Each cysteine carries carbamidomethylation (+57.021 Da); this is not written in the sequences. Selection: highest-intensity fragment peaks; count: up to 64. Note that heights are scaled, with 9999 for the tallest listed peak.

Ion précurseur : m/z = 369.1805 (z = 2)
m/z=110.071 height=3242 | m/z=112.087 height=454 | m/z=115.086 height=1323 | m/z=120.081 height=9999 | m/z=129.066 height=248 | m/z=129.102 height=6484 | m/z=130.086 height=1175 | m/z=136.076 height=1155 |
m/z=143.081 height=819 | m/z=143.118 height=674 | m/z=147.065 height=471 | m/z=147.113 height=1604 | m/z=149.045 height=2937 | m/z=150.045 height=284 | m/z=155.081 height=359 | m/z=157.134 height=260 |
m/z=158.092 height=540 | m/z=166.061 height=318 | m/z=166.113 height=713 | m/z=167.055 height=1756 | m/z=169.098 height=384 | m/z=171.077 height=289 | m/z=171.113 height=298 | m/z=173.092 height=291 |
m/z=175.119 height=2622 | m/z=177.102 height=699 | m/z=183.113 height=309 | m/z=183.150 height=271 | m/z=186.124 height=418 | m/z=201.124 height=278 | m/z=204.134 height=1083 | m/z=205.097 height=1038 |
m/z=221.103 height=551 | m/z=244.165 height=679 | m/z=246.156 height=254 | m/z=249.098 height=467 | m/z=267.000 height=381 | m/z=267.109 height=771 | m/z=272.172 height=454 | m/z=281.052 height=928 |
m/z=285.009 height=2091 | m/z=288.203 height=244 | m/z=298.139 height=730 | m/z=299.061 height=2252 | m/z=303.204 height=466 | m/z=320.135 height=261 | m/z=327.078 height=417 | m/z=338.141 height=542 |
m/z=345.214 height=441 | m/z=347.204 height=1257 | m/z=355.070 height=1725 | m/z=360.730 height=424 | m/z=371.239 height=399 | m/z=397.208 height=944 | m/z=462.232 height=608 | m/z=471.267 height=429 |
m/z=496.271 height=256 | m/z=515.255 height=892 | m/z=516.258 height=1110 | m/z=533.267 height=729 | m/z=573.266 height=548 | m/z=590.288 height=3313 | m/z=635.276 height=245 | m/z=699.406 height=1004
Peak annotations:
mz,ion
112.087,imm(R-NH3)
120.081,imm(F)
158.092,y1-NH3
175.119,y1
177.102,a2
205.097,b2
246.156,y2
347.204,y3
462.232,y4
515.255,y5-H2O
533.267,y5
573.266,y6-NH3
590.288,y6
Leading candidate: FGADTAR [high, 99%]
PTMs: none
Molecular formula: C31H48N10O11
Bond coverage: 6 of 6
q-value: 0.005
Order not shown by the fragments: none

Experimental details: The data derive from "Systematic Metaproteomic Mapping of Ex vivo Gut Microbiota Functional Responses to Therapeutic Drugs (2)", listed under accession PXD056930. Sample details: organism: human gut metagenome; material: feces (ex vivo cultured gut microbiota). The peptides result from digestion with trypsin. Spectra from Orbitrap Exploris 480, fragmentation method HCD.